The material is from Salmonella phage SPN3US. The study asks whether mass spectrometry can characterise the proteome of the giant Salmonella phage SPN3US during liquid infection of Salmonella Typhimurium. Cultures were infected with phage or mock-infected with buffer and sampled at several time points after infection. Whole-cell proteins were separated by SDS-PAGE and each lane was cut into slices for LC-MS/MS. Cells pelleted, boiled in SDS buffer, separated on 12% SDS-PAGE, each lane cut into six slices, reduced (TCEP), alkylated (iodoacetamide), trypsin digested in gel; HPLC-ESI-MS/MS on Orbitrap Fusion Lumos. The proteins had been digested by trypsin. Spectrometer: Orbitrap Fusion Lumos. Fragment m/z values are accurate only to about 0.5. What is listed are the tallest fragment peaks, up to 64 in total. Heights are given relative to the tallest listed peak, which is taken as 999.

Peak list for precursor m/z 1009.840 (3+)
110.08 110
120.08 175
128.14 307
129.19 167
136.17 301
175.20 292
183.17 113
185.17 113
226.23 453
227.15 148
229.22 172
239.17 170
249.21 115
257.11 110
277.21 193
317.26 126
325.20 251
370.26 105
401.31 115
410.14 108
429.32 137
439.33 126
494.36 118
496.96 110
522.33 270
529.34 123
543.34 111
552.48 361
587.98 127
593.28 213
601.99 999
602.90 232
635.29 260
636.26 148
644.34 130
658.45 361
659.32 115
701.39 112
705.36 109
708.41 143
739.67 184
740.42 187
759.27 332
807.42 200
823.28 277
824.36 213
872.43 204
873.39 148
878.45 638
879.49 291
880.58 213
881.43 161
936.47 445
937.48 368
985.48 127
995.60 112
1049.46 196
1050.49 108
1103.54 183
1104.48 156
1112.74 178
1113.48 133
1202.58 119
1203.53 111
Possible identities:
1) HAEALIGDAPQVLYIATSQILDDEM[+15.9949]AAR, 0.99
Monoisotopic mass: 3026.5019 Da; Bonds covered: 14 of 27; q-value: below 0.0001; Measured neutral mass: 3026.498 Da
Assigned peaks: 110.08 [imm. H], 136.17 [imm. Y], 175.20 [y1], 317.26 [y3], 522.33 [b5], 552.48 [b11^2], 593.28 [y5], 601.99 [b12^2], 635.29 [b6], 658.45 [b13^2], 708.41 [y6], 807.42 [b8], 823.28 [y7], 878.45 [b9], 879.49 [b9 isotope], 936.47 [y8], 1049.46 [y9], 1050.49 [y9 isotope], 1103.54 [b11], 1104.48 [b11 isotope], 1202.58 [b12], 1203.53 [b12 isotope]